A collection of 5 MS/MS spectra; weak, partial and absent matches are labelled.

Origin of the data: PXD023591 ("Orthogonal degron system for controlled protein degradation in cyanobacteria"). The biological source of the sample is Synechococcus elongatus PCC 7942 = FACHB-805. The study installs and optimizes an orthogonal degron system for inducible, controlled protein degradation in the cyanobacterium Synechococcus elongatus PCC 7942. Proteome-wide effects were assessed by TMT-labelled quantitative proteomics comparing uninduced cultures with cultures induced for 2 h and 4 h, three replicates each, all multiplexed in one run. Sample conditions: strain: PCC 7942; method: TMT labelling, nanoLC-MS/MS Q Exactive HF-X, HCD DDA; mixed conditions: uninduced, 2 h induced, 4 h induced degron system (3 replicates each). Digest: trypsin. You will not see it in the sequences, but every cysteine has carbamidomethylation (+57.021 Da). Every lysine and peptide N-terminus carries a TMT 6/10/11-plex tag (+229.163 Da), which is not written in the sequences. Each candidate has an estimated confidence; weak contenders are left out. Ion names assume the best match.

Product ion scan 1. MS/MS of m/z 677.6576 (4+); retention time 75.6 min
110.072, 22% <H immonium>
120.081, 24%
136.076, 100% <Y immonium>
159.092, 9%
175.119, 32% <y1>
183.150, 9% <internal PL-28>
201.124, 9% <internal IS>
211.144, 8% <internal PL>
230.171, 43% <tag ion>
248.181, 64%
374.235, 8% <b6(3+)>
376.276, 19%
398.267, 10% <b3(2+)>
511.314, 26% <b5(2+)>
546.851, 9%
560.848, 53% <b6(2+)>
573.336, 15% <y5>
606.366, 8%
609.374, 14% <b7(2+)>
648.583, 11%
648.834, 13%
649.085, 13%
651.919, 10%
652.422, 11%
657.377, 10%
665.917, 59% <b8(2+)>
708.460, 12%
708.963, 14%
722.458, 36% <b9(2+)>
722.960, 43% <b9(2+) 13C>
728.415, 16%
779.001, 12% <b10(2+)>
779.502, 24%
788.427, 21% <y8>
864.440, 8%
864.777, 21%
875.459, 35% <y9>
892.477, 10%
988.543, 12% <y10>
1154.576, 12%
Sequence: AKHPEVPLILYISGSAGVLER
Assignment confidence: 0.99
Mods: only the fixed ones | Bond coverage: 12 of 20 | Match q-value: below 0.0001 | Protein's organism: Synechococcus elongatus | Order taken from the database: A1-H3, P4-E5, G14-A16, G17-E20

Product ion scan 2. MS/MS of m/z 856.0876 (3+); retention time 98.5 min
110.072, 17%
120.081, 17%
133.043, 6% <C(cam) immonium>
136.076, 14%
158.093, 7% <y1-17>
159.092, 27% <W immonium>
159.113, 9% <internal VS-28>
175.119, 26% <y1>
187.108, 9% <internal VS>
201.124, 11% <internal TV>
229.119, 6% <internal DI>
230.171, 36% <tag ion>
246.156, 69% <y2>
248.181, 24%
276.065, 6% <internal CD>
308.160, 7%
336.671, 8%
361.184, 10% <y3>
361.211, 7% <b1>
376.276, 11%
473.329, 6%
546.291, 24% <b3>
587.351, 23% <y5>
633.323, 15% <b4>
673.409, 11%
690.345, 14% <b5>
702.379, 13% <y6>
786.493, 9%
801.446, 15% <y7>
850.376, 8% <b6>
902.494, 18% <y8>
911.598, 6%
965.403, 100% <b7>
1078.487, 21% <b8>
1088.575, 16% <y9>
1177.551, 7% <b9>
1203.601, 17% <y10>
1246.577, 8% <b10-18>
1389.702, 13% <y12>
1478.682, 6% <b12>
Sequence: MGQSGCDIVSVDWTVDLLDAR
Assignment confidence: 0.99
Mods: only the fixed ones | Bond coverage: 17 of 20 | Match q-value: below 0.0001 | Protein's organism: Synechococcus elongatus | Order taken from the database: G2-Q3, S10-V11

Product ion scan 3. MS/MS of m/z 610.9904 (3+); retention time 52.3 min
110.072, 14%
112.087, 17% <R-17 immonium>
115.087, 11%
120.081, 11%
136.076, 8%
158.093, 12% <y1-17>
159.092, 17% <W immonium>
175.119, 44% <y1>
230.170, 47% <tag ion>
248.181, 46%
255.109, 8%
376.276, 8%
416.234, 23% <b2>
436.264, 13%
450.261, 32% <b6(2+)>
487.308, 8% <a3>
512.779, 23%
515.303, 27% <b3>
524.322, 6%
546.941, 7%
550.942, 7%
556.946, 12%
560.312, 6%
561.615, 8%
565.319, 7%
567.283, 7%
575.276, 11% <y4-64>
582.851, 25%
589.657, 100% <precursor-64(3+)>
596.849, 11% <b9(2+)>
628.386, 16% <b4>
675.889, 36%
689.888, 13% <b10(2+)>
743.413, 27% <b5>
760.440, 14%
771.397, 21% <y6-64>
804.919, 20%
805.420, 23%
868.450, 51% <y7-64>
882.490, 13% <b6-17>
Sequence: GEVLDRPPVWM(+15.99)MR
Assignment confidence: 0.60
Other possibilities: GEVLDRPPVWMM(+15.99)R [0.35]
Protein's organism: Synechococcus elongatus

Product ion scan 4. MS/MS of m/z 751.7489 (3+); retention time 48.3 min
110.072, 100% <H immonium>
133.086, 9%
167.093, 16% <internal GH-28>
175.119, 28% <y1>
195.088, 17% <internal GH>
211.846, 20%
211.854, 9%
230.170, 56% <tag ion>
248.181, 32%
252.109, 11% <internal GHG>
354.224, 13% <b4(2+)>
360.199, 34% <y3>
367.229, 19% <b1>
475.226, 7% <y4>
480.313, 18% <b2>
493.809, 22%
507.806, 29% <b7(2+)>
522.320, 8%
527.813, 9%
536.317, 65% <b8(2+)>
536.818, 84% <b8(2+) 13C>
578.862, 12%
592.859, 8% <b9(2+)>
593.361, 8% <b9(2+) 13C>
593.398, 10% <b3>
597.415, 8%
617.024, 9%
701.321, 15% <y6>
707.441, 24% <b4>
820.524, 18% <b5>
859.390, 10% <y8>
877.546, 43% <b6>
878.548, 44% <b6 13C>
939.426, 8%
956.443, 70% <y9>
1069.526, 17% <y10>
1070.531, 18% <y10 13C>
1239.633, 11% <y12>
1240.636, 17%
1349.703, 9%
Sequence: HILNLGHGILPGTPEDNAR
Assignment confidence: 0.99
Mods: only the fixed ones | Bond coverage: 15 of 18 | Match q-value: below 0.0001 | Protein's organism: Synechococcus elongatus | Order taken from the database: G12-T13, P14-E15, N17-A18

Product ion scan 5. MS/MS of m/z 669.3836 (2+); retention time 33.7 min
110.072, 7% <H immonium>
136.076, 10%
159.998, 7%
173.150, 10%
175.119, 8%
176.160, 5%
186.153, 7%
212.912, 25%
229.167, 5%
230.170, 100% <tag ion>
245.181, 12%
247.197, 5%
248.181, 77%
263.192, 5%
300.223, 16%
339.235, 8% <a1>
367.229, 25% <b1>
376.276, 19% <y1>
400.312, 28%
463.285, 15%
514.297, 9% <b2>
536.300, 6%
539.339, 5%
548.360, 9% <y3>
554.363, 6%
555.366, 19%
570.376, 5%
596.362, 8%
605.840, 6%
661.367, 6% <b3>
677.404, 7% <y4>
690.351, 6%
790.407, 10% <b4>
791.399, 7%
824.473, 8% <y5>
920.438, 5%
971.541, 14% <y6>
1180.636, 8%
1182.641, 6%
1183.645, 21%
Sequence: HFFETAK
Assignment confidence: 0.99
Mods: only the fixed ones | Bond coverage: 5 of 6 | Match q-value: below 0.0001 | Protein's organism: Synechococcus elongatus | Order taken from the database: T5-A6
Likely co-fragmented peptide: ETTETESQNYGYK, 3+, precursor 670.00. Ions: 539.339 = y2, 596.362 = y3, 690.351 = b4, 791.399 = b5, 920.438 = b6